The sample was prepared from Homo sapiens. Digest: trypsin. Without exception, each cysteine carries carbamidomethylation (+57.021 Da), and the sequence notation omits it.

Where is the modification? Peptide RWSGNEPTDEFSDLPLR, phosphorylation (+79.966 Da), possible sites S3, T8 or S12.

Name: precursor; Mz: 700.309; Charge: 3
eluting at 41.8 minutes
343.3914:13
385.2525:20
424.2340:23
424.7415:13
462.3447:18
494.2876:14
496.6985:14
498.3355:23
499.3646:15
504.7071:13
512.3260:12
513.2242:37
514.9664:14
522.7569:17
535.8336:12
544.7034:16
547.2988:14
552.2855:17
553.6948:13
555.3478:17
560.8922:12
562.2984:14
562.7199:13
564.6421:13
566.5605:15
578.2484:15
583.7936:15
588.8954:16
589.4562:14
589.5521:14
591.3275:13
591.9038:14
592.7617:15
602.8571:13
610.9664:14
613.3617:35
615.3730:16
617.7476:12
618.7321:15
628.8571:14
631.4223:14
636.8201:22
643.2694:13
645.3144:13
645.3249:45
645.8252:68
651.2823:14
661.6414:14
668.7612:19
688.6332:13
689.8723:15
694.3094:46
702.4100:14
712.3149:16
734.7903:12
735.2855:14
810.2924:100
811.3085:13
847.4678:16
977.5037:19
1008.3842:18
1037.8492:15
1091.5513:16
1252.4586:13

The site is S3, and the peptide is written RWS[Phospho]GNEPTDEFSDLPLR. S3, not T8, is consistent with y11++ at 645.3249 and b6+ at 810.2924. On the basis of y7++ at 424.2340, y11++ at 645.3249 and b6+ at 810.2924, the site that fits is S3, not S12.

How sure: fairly confident, 90%
Assignments:
y3+	385.2525
y7++	424.2340
y4+	498.3355
b8++	504.7071
b9-H3PO4++	513.2242
b9-NH3++	553.6948
y5+	613.3617
y11-NH3++	636.8201
y11++	645.3249
y11++ iso1	645.8252
b11-H3PO4++	651.2823
prec-H2O+++	694.3094
b6-H3PO4+	712.3149
b12-H2O++	734.7903
b12-NH3++	735.2855
b6+	810.2924
y7+	847.4678
b8+	1008.3842
y9+	1091.5513
b10+	1252.4586